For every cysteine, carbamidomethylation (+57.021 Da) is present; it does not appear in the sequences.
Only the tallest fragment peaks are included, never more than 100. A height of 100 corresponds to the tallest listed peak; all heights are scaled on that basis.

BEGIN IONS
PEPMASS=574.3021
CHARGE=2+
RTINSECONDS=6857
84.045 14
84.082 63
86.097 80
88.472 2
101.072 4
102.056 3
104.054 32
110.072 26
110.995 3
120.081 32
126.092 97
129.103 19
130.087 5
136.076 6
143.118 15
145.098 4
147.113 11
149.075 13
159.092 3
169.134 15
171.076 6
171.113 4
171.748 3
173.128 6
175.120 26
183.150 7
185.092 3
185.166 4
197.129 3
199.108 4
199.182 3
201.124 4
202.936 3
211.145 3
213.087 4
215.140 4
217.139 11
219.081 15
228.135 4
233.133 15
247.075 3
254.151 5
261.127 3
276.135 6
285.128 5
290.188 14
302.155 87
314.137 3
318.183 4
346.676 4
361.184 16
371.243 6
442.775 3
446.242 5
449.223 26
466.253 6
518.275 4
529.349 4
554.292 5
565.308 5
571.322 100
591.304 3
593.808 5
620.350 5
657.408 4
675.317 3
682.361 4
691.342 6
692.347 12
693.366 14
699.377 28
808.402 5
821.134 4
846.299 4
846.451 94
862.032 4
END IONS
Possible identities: {"[Acetyl]-MKFQPLGER": "50%", "MK[Acetyl]FQPLGER": "45%"}
From protein: Co-chaperonin GroES (groES, P0A0R3)
Position in protein: 1-9
Neutral mass: 1146.590 Da
Peak annotations (best match): 571.322 y5+, 846.451 y7+, 302.155 b2+, 86.097 Imm-L/I, 84.082 Imm-K-NH3, 104.054 Imm-M, 120.081 Imm-F, 699.377 y6+, 449.223 b3+, 175.120 y1+, 361.184 y3+, 143.118 LG-CO internal, 84.045 Imm-E-H2O, 183.150 PL-CO internal, 276.135 FQ internal, 285.128 b2-NH3+, 554.292 y5-NH3+, 682.361 y6-NH3+, 171.113 LG internal, 101.072 Imm-Q, 211.145 PL internal, 102.056 Imm-E

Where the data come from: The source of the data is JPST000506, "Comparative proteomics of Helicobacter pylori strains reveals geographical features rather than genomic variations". Experimental condition: organism: Helicobacter pylori. Enzyme used for proteolysis: trypsin.